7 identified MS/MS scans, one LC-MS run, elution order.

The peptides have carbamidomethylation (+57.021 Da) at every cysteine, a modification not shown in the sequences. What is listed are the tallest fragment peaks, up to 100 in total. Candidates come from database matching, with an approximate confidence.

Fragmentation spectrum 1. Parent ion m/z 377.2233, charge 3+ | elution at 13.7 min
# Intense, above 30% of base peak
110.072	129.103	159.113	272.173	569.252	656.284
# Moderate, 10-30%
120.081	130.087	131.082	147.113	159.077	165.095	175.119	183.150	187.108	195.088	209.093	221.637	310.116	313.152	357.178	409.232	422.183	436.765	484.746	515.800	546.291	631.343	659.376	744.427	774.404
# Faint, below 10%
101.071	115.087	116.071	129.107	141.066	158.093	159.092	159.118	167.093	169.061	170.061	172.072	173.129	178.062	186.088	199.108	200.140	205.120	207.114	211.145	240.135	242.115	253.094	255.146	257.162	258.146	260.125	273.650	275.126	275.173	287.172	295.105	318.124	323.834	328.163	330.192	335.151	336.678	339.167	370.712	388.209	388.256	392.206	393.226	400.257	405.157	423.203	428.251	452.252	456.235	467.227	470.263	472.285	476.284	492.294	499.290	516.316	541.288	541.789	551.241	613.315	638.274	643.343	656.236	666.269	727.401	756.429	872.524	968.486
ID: VSAKIDQLQK
Confidence in the match: 0.99
Peak assignments: imm(Q) = 101.071, y1-18 = 129.103, y1-17 = 130.087, y1 = 147.113, a2 = 159.113, b2 = 187.108, b3-18 = 240.135, y2-18 = 257.162, b3 = 258.146, y2 = 275.173, y3 = 388.256, b8^2 = 428.251, y7^2 = 436.765, y8^2 = 472.285, y4-17 = 499.290, y9^2 = 515.800, y4 = 516.316, y5 = 631.343, y6-17 = 727.401, y6 = 744.427, y7 = 872.524

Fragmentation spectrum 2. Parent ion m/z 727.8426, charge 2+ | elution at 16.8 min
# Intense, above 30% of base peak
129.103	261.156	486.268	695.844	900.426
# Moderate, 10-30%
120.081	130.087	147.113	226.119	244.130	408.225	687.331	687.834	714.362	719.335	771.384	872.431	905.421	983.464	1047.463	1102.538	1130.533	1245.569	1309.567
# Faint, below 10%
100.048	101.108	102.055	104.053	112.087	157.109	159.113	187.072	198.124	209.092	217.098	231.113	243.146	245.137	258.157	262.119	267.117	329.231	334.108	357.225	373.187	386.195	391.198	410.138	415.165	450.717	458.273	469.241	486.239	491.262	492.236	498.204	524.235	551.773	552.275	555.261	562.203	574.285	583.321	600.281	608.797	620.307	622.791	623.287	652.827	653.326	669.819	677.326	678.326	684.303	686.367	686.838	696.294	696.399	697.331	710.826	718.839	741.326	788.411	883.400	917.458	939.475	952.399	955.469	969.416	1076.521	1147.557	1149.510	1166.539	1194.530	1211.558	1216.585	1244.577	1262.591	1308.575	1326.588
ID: RTVEPMGEM(+15.99)FNK
Confidence in the match: 0.99
Peak assignments: imm(K) = 101.108, imm(E) = 102.055, imm(M) = 104.053, imm(R-17) = 112.087, imm(F) = 120.081, y1-18 = 129.103, y1-17 = 130.087, y1 = 147.113, int(GE) = 187.072, y2-18 = 243.146, y2-17 = 244.130, b2 = 258.157, y2 = 261.156, int(FN) = 262.119, a3 = 329.231, int(GEM(+15.99)) = 334.108, b3 = 357.225, b7^2 = 386.195, y3-17 = 391.198, y3 = 408.225, int(EPMG) = 415.165, b8^2 = 450.717, a4 = 458.273, b4-17 = 469.241, b4 = 486.268, y4-64 = 491.262, b9^2 = 524.235, y4 = 555.261, int(PMGEM(+15.99)) = 562.203, b5 = 583.321, y5-64 = 620.307, y6-64 = 677.326, y5 = 684.303, a6 = 686.367, precursor-64^2 = 695.844, b6-17 = 697.331, b6 = 714.362, precursor-18^2 = 718.839, precursor-17^2 = 719.335, y6 = 741.326, b7 = 771.384, a8 = 872.431, b8-17 = 883.400, b8 = 900.426, y8-64 = 905.421, y8-17 = 952.399, y8 = 969.416, b9-64 = 983.464, b9 = 1047.463, b10-64 = 1130.533, a10 = 1166.539, b10 = 1194.530, b11-64 = 1244.577, b11 = 1308.575

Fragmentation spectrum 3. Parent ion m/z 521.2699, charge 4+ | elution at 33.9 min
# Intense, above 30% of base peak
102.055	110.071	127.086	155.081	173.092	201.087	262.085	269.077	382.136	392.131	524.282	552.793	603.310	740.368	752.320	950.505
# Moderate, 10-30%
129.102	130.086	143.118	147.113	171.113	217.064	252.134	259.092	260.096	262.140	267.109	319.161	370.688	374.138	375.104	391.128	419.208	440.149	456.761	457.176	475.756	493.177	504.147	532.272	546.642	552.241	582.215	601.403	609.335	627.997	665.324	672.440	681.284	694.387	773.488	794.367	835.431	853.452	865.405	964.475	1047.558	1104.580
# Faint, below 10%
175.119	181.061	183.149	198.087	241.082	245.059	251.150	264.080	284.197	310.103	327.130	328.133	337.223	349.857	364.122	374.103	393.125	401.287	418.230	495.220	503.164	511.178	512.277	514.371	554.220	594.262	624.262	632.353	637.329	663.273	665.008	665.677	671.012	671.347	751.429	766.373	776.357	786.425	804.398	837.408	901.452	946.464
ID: AEDEHLGILGPPIHANVGDK
Confidence in the match: 0.99
Peak assignments: imm(E) = 102.055, imm(H) = 110.071, int(GP-28) = 127.086, y1-18 = 129.102, y1-17 = 130.086, int(LG-28) = 143.118, y1 = 147.113, int(GP) = 155.081, int(LG) = 171.113, a2 = 173.092, b2 = 201.087, int(HL) = 251.150, int(GPP) = 252.134, y2 = 262.140, int(EH) = 267.109, int(LGI) = 284.197, y3 = 319.161, y10^3 = 349.857, int(DEH-18) = 364.122, y7^2 = 370.688, int(DEH) = 382.136, y4 = 418.230, y9^2 = 475.756, int(DEHL) = 495.220, int(EDEH) = 511.178, y10^2 = 524.282, y5 = 532.272, y16^3 = 546.642, y11^2 = 552.793, a5 = 554.220, b5 = 582.215, y6 = 603.310, y12^2 = 609.335, y18^3 = 627.997, int(PIHANV) = 632.353, y19^3 = 671.012, y19^3 M+1 = 671.347, y14^2 = 694.387, y7 = 740.368, b7 = 752.320, a8 = 837.408, y8 = 853.452, b8 = 865.405, y9 = 950.505, y10 = 1047.558, y11 = 1104.580

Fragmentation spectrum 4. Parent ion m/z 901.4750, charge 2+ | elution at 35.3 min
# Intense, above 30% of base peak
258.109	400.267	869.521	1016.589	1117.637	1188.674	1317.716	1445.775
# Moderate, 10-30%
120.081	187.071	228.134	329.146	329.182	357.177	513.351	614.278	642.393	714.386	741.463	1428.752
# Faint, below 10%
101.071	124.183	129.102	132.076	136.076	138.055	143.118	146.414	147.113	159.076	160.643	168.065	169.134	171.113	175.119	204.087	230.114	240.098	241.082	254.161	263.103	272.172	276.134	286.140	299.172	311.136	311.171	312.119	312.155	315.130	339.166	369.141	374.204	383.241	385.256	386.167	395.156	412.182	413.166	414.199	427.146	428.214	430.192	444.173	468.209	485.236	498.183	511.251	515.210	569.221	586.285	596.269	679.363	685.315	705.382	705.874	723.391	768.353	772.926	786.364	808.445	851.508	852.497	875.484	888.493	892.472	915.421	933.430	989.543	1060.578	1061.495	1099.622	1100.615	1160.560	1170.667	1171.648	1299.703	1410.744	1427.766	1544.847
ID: ADAVQEATFQVELPRK
Confidence in the match: 0.99
Peak assignments: imm(Q) = 101.071, imm(F) = 120.081, y1-18 = 129.102, int(AV-28) = 143.118, y1 = 147.113, a2 = 159.076, int(AV) = 171.113, b2 = 187.071, int(VQ) = 228.134, a3 = 230.114, b3-18 = 240.098, int(PR) = 254.161, b3 = 258.109, int(FQ) = 276.134, int(DAV) = 286.140, int(AVQ) = 299.172, int(QEA-18) = 311.136, int(QEA) = 329.146, a4 = 329.182, b4-18 = 339.166, b4 = 357.177, y3-17 = 383.241, y3 = 400.267, int(DAVQ) = 414.199, int(AVQE) = 428.214, int(QEAT) = 430.192, b5-17 = 468.209, b5 = 485.236, y4 = 513.351, a6 = 586.285, b6-18 = 596.269, b6 = 614.278, y5 = 642.393, b7 = 685.315, y12-18^2 = 714.386, y12^2 = 723.391, y6 = 741.463, b8-18 = 768.353, y13^2 = 772.926, b8 = 786.364, y14^2 = 808.445, y7-18 = 851.508, y7-17 = 852.497, y7 = 869.521, precursor-18^2 = 892.472, b9-18 = 915.421, b9 = 933.430, y8 = 1016.589, b10 = 1061.495, y9-18 = 1099.622, y9-17 = 1100.615, y9 = 1117.637, b11 = 1160.560, y10-18 = 1170.667, y10-17 = 1171.648, y10 = 1188.674, y11-18 = 1299.703, y11 = 1317.716, y12-18 = 1427.766, y12-17 = 1428.752, y12 = 1445.775, y13 = 1544.847

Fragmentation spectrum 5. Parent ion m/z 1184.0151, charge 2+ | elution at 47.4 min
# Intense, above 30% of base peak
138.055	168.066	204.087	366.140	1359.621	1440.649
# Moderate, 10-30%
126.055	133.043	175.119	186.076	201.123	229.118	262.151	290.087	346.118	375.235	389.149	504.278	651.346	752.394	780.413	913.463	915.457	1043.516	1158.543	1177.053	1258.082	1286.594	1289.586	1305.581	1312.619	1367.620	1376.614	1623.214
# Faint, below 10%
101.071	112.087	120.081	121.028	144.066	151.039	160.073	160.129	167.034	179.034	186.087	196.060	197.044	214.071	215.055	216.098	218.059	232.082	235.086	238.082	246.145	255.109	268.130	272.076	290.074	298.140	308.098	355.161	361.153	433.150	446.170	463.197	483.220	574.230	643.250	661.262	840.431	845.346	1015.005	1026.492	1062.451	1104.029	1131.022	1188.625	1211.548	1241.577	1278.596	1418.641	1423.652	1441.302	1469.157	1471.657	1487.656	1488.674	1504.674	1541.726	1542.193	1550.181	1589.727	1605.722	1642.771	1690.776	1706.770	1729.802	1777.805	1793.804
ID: DLCGQSTTQAM(+15.99)DQYTFELSR
Confidence in the match: 0.99
Peak assignments: imm(Q) = 101.071, imm(R-17) = 112.087, imm(F) = 120.081, imm(C(cam)) = 133.043, y1 = 175.119, a2 = 201.123, b2 = 229.118, y2 = 262.151, int(CGQ) = 346.118, a3 = 361.153, y3 = 375.235, b3 = 389.149, int(CGQS) = 433.150, b4 = 446.170, y4 = 504.278, b5 = 574.230, b6-18 = 643.250, y5 = 651.346, b6 = 661.262, y6 = 752.394, b8-18 = 845.346, y7 = 915.457, y8-17 = 1026.492, y8 = 1043.516, b10 = 1062.451, y9 = 1158.543, y10-64 = 1241.577, y10 = 1305.581, y11-64 = 1312.619, y11 = 1376.614, y12-17 = 1487.656, y12 = 1504.674, y13-64 = 1541.726, y13 = 1605.722, y14-64 = 1642.771, y14 = 1706.770, y15-64 = 1729.802, y15 = 1793.804

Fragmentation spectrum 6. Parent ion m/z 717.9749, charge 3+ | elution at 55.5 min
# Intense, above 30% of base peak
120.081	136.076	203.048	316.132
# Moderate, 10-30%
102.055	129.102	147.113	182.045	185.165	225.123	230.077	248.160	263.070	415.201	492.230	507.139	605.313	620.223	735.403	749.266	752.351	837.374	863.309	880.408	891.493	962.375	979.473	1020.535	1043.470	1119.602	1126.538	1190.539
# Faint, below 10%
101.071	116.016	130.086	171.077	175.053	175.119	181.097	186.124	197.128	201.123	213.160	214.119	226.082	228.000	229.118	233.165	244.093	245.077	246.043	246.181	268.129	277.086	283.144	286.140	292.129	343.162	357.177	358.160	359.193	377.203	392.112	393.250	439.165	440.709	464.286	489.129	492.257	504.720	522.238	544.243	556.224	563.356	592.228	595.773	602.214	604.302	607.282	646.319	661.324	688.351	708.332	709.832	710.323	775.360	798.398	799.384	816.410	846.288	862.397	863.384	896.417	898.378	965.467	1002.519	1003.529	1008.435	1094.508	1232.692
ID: DM(+15.99)EDLENVFYQM(+15.99)IDETK
Confidence in the match: 0.99
Peak assignments: imm(Q) = 101.071, imm(E) = 102.055, imm(F) = 120.081, y1-18 = 129.102, y1-17 = 130.086, imm(Y) = 136.076, y1 = 147.113, int(NV-28) = 186.124, int(DL-28) = 201.123, int(NV) = 214.119, int(EN-18) = 226.082, int(DL) = 229.118, int(EN) = 244.093, int(ED) = 245.077, y2 = 248.160, b2 = 263.070, int(M(+15.99)E) = 277.086, int(YQ) = 292.129, int(ENV) = 343.162, int(LEN) = 357.177, int(EDL) = 358.160, y3-18 = 359.193, y3 = 377.203, b3 = 392.112, int(YQM(+15.99)) = 439.165, y7^2 = 440.709, b4-18 = 489.129, y4 = 492.230, b4 = 507.139, y8^2 = 522.238, b5-64 = 556.224, a5 = 592.228, y9^2 = 595.773, b5-18 = 602.214, y5 = 605.313, b5 = 620.223, y6-64 = 688.351, b6 = 749.266, y6 = 752.351, y7-64 = 816.410, b7-17 = 846.288, y7-18 = 862.397, b7 = 863.309, y7-17 = 863.384, y7 = 880.408, b8-64 = 898.378, b8 = 962.375, y8-64 = 979.473, y8 = 1043.470, y9-64 = 1126.538, y9 = 1190.539

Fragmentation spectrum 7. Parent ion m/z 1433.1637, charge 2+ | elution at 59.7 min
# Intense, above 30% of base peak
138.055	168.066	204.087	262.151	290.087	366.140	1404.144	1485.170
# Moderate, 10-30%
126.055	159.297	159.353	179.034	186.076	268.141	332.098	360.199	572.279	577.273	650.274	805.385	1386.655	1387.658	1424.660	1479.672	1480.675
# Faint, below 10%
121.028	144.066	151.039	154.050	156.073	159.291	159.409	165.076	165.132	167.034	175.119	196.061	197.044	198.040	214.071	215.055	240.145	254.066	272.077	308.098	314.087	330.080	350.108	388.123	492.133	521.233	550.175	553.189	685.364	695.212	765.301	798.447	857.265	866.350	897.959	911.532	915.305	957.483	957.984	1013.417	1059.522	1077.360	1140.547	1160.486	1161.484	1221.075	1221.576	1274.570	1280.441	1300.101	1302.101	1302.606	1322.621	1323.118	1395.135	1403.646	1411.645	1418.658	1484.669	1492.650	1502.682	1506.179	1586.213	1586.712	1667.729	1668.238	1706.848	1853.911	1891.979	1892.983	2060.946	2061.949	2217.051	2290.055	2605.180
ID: (-17.03)-QRPPDLDTSSNAVDLLFFTDESGDSR
Confidence in the match: 0.90
Peak assignments: y1 = 175.119, a2 = 240.145, y2 = 262.151, b2 = 268.141, y5 = 521.233, b5 = 577.273, y6 = 650.274, y7 = 765.301, b7 = 805.385, y8 = 866.350, y9 = 1013.417, y10 = 1160.486, y10 M+1 = 1161.484, y12 = 1386.655, y12 M+1 = 1387.658, precursor-17^2 = 1424.660, b14 = 1479.672, b14 M+1 = 1480.675, y19 = 2060.946

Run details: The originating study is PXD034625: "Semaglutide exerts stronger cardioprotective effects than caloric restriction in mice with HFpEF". In terms of species, the sample is from Mus musculus. Aged female mice were fed a high-fat diet with angiotensin II infusion to model HFpEF, then treated with semaglutide, vehicle or pair feeding, and compared with chow controls. Left ventricle and plasma proteomes were measured. Experimental condition: material: blood plasma. The digest was prepared with trypsin. Method used for fragmentation: HCD.